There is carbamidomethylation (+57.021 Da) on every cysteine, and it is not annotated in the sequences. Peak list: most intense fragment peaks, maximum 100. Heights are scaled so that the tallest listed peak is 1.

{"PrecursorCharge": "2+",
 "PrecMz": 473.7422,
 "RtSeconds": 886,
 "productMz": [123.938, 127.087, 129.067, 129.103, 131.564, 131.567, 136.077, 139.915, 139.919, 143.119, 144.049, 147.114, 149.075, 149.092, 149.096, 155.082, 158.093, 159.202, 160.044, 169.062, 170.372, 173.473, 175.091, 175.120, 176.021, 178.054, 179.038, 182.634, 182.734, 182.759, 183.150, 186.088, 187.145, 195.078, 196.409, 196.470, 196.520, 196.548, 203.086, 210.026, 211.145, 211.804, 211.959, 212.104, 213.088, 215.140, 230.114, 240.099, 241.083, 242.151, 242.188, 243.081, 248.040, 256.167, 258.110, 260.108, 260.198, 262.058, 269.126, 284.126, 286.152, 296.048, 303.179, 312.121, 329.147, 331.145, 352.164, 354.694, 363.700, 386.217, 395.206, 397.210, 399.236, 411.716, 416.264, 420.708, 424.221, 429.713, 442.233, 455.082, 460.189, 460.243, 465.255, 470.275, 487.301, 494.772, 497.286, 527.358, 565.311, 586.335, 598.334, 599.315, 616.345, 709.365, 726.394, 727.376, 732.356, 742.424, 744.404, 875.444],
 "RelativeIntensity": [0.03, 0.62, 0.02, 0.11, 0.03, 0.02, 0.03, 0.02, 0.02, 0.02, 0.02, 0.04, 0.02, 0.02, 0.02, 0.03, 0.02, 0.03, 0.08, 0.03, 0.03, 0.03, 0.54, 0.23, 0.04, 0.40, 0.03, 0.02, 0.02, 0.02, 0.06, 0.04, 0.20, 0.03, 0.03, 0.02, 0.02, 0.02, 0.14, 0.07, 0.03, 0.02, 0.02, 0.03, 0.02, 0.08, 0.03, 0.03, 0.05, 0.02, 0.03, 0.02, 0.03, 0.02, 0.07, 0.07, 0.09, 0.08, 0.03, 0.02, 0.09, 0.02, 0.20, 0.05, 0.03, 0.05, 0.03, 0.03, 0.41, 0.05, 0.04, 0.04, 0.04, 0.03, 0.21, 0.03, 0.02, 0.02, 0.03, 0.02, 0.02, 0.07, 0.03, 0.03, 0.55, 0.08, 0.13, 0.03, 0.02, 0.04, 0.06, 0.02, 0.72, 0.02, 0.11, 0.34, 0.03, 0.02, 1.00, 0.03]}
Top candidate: AMQEALQR
P(correct): 0.99
PTMs: none | Chemical formula: C38H67N13O13S | Bond coverage: 7 of 7 | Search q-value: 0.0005 | Protein match: 3-oxoacyl-(Acyl-carrier-protein) synthase, KASII (fabB, Q1Q0M9) | Location: 280-287
What each peak is: 744.404 y6, 616.345 y5, 487.301 y4, 175.091 a2, 363.700 y6-H2O(2+), 727.376 y6-NH3, 175.120 y1, 416.264 y3, 303.179 y2, 203.086 b2, 726.394 y6-H2O, 286.152 y2-NH3, 260.108 internal MQ, 258.110 internal QE, 598.334 y5-H2O, 331.145 b3, 399.236 y3-NH3, 329.147 internal QEA, 875.444 y7, 230.114 internal QE-CO, 470.275 y4-NH3, 240.099 internal QE-H2O, 442.233 internal QEAL, 242.151 internal LQ, 429.713 y7-NH3(2+), 460.189 b4, 158.093 y1-NH3, 599.315 y5-NH3

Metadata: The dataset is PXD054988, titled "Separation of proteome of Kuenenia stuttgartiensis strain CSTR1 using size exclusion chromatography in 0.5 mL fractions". The sample was prepared from Candidatus Kuenenia stuttgartensis. The sample: run type: fraction series; strain: CSTR1; material: cell extract; extract: size exclusion fraction F17 (0.5 mL); fraction: F17. Proteins were proteolysed with trypsin. Recorded with HCD fragmentation (instrument: Orbitrap Fusion).